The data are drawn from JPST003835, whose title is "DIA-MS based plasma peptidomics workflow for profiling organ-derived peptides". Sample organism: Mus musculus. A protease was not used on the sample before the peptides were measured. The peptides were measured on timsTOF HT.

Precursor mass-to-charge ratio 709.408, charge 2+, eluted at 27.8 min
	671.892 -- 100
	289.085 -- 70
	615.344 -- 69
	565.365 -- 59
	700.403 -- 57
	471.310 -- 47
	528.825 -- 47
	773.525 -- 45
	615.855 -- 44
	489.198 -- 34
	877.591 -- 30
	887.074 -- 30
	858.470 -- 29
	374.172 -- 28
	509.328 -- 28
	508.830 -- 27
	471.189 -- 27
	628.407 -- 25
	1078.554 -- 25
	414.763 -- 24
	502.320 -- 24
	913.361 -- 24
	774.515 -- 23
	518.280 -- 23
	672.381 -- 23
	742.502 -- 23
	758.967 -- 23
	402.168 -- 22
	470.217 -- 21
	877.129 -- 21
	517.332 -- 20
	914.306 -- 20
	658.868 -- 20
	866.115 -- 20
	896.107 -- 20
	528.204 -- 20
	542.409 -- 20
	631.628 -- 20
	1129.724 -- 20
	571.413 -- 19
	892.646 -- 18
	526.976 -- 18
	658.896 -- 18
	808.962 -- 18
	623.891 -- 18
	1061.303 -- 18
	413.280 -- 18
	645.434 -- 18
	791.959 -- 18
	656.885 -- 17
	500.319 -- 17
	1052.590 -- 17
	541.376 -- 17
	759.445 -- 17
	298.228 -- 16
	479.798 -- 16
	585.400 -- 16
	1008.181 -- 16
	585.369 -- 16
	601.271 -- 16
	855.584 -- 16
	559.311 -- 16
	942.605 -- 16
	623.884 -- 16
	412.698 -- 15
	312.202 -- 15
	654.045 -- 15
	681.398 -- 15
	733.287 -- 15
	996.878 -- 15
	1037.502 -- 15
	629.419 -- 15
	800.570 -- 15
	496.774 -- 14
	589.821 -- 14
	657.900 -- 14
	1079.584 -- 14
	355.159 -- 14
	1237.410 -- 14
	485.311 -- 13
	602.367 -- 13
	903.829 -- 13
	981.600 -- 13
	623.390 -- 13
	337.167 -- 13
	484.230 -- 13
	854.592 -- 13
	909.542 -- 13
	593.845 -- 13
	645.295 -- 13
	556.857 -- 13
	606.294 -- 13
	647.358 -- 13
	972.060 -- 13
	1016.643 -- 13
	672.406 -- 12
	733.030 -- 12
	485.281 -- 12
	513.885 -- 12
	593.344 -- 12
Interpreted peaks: 289.085 = b2, 374.172 = a3, 402.168 = b3, 471.189 = b4-H2O, 489.198 = b4, 500.319 = y10-NH3++, 508.830 = y10++, 509.328 = y10++ 13C, 517.332 = y5, 528.204 = b5-H2O, 556.857 = y11-NH3++, 565.365 = y11++, 615.344 = b11++, 628.407 = y6-NH3, 645.295 = b6, 645.434 = y6, 671.892 = b12++, 700.403 = p-H2O++, 773.525 = y7, 854.592 = y8-H2O, 1016.643 = y10, 1129.724 = y11
Candidates:
1. (ac)-MDLSGVKKKSLLG, probability 99%
PTMs: acetylation on the N-terminus
Monoisotopic mass: 1416.8010 Da
Share of listed intensity explained: 34%
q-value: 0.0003
Taxon: Mus musculus
Measured neutral mass: 1416.801 Da